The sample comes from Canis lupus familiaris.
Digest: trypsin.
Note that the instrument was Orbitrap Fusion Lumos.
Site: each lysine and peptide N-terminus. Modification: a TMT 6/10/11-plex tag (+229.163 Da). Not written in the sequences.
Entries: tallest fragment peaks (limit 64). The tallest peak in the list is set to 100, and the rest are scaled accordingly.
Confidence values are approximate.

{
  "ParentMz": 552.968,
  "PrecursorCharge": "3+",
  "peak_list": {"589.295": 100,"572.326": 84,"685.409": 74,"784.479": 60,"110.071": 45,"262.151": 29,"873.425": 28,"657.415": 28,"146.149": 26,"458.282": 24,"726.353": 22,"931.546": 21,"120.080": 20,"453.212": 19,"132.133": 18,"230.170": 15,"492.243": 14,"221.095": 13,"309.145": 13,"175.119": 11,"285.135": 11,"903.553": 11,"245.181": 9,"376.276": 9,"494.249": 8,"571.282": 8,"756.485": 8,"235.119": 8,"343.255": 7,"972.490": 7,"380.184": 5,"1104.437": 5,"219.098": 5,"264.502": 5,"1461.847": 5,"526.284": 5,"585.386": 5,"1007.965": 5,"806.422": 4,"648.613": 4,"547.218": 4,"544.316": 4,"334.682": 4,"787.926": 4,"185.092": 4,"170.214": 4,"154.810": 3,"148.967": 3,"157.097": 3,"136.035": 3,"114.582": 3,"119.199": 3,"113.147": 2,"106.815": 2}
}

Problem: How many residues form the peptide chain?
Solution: Its length is 12 residues.

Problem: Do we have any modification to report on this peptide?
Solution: No reportable modification.

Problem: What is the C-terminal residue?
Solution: Arginine, symbol R.

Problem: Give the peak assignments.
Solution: 110.07 -> imm. H | 120.08 -> imm. F | 175.12 -> y1 | 230.17 -> cleaved tag | 235.12 -> internal-HP | 262.15 -> y2 | 285.14 -> internal-FH | 343.26 -> b1 | 458.28 -> b2 | 492.24 -> y4 | 571.28 -> y5-18 | 572.33 -> b3 | 589.30 -> y5 | 657.42 -> a4 | 685.41 -> b4 | 726.35 -> y6 | 756.49 -> a5 | 784.48 -> b5 | 873.43 -> y7 | 903.55 -> a6 | 931.55 -> b6 | 972.49 -> y8

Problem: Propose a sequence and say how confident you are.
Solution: LDNIVFHPTESR
How sure: secure, 99%

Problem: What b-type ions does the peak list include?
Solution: b1, b2, b3, b4, b5 and b6.

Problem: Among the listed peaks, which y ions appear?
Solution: y1, y2, y4, y5, y6, y7 and y8.